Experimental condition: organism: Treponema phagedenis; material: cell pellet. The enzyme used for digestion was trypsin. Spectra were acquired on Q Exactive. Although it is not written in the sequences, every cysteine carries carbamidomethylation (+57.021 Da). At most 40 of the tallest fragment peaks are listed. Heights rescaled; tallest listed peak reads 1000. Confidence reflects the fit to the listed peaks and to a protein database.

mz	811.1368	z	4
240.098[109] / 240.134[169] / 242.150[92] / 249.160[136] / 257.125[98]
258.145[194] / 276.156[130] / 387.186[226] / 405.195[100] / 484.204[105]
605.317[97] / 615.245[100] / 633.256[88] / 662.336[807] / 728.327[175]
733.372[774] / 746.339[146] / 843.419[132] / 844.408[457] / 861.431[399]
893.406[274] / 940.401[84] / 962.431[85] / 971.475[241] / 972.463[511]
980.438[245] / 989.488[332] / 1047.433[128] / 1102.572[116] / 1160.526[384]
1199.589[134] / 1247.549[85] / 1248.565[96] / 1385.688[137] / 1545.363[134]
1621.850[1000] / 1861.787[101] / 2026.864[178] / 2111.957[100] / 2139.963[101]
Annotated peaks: 276.156 [y2+] | 405.195 [y3+] | 605.317 [y5+] | 662.336 [y6+] | 733.372 [y7+] | 861.431 [y8+] | 989.488 [y9+] | 1102.572 [y10+] | 258.145 [b2+] | 387.186 [b3+] | 633.256 [b5+] | 746.339 [b6+] | 893.406 [b7+] | 980.438 [b8+] | 940.401 [b17++] | 2026.864 [b18+] | 2139.963 [b19+] | 843.419 [y8-H2O+] | 844.408 [y8-NH3+] | 971.475 [y9-H2O+] | 972.463 [y9-NH3+] | 240.134 [b2-H2O+] | 484.204 [b4-H2O+] | 615.245 [b5-H2O+] | 728.327 [b6-H2O+] | 962.431 [b8-H2O+] | 1861.787 [b17-H2O+] | 2111.957 [a19+] | 242.150 [int(IQ)] | 257.125 [int(QQ)]
Peptide: EKEDMIFSPDGDGNKDTFLIQQAGSLEEK, 99%
Modifications: none
Calculated monoisotopic mass: 3240.5133 Da
Precursor mass error: +1.5 ppm
Share of listed intensity explained: 74%
Cleavages seen: 16 of 28
Precursor neutral mass: 3240.518 Da
Residues the ladder does not order: E1-K2, D4-M5, P9-T17, S25-L26, E28-K29